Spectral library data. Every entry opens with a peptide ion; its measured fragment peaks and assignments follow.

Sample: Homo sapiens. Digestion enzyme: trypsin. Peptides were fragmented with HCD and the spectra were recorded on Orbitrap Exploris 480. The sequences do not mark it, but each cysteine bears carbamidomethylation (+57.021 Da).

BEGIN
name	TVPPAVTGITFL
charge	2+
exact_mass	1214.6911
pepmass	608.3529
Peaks
120.07 | 1
120.08 | 100 imm. F
120.10 | 1
132.10 | 21 y1
173.13 | 39 a2
201.12 | 19 b2
221.13 | 17 TF-CO internal
227.68 | 2
233.16 | 2
249.12 | 14 TF internal
249.15 | 1
254.15 | 1 AVT-H2O internal
266.15 | 7 PPA internal
268.16 | 1 PAV internal
272.16 | 1 AVT internal
279.17 | 38 y2
283.17 | 1
337.22 | 4
355.20 | 2
360.21 | 21
365.22 | 22 VPPA internal
369.21 | 10 PAVT internal
373.21 | 2 TGIT internal
380.22 | 6 y3
419.75 | 3
433.74 | 3
438.27 | 1 a5
448.26 | 3 b5-H2O
466.26 | 9 b5
499.29 | 1
502.27 | 2
505.28 | 2
511.33 | 1
520.27 | 2
523.29 | 11 PPAVTG internal
537.33 | 1
539.32 | 2 PAVTGI internal
547.33 | 3 b6-H2O
565.33 | 5 b6
567.33 | 1
606.32 | 1
619.35 | 1
622.35 | 1
636.37 | 28
651.37 | 2 y6
666.38 | 1 b7
675.38 | 1
693.42 | 5
709.42 | 3
710.42 | 2
719.41 | 61
723.40 | 3 b8
737.42 | 47
753.39 | 1
808.49 | 1 a9
818.48 | 3 b9-H2O
836.48 | 5 b9
838.48 | 2
840.48 | 1
856.49 | 2
866.47 | 10
884.49 | 13
919.53 | 5 b10-H2O
937.53 | 5 b10
997.58 | 1
1015.58 | 17 y10
END
Assignment confidence: 99%

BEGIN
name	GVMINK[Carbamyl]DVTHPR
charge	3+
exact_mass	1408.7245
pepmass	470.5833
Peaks
110.07 | 11 imm. H
120.08 | 7
127.09 | 8
129.09 | 5
129.10 | 100 a2
129.11 | 7 imm. R
136.08 | 7
147.11 | 3
155.08 | 4
157.10 | 23 b2
157.13 | 9
172.11 | 7
173.13 | 32 VT-CO internal
175.12 | 15 y1
185.13 | 5
197.71 | 4
199.18 | 18
201.12 | 15 VT internal
217.14 | 37 MI-CO internal
226.12 | 4
227.18 | 6
227.67 | 6
228.13 | 7 IN internal
243.11 | 7
245.13 | 8 MI internal
272.17 | 27 y2
288.14 | 10 b3
356.20 | 5
360.20 | 8
404.22 | 5
404.88 | 5
409.23 | 16 y3
423.26 | 5
444.72 | 5
448.24 | 7 y7++
453.23 | 6
468.23 | 4
473.28 | 5
474.30 | 4
480.22 | 5
481.71 | 5
483.76 | 15
488.24 | 5
496.75 | 24 y8-NH3++
505.26 | 16 y8++
510.28 | 23 y4
540.30 | 16
553.29 | 9 y9-NH3++
555.24 | 5
561.80 | 16 y9++
563.75 | 10
582.78 | 5
583.29 | 5
586.32 | 7
589.85 | 7
601.34 | 6
605.82 | 22
609.34 | 19 y5
613.30 | 5
618.81 | 12 y10-NH3++
627.32 | 12 y10++
654.32 | 4
655.32 | 5
678.35 | 4
679.36 | 5
712.37 | 8
724.37 | 35 y6
738.37 | 13
741.36 | 34
768.41 | 6
810.37 | 4
825.40 | 8
828.39 | 66
878.45 | 8 y7-NH3
966.51 | 5
992.48 | 15 y8-NH3
1009.51 | 11 y8
1126.51 | 4
END
Assignment confidence: 90%